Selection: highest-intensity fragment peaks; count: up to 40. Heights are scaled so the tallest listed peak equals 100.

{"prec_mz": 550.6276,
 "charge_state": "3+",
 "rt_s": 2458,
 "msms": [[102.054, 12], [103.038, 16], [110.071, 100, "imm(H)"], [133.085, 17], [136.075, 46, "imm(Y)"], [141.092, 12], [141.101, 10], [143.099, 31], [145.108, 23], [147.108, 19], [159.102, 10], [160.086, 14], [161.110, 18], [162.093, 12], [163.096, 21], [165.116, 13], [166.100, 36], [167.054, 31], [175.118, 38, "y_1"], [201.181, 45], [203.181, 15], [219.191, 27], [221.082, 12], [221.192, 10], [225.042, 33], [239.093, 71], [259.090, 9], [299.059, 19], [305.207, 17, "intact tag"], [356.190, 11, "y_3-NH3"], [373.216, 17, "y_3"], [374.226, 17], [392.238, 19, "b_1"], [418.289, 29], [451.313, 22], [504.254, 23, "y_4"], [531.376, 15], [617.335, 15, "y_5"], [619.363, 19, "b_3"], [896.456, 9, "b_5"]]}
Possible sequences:
1. [+304.2054]-SLNYNHLMPTR | very high
Formula: C65[13C]7H116N21[15N]O20S
Mass error: -3.2 ppm
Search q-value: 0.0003
Source protein: 60S ribosomal protein L27 (RpL27, Q9VBN5)
Taxon: Drosophila melanogaster
Observed mass: 1648.861 Da

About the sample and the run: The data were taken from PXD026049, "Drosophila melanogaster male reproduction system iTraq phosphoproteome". This sample is of Drosophila melanogaster origin. Experimental condition: material: male reproductive system (testis, accessory gland, ejaculatory duct, ejaculatory bulb); extract: TiO2 phosphopeptide enrichment; mixed conditions: Wolbachia wMel-infected and uninfected males, 3 replicates each. Peptides were generated by digestion with trypsin. Spectra were acquired by HCD fragmentation; the instrument was Q Exactive HF.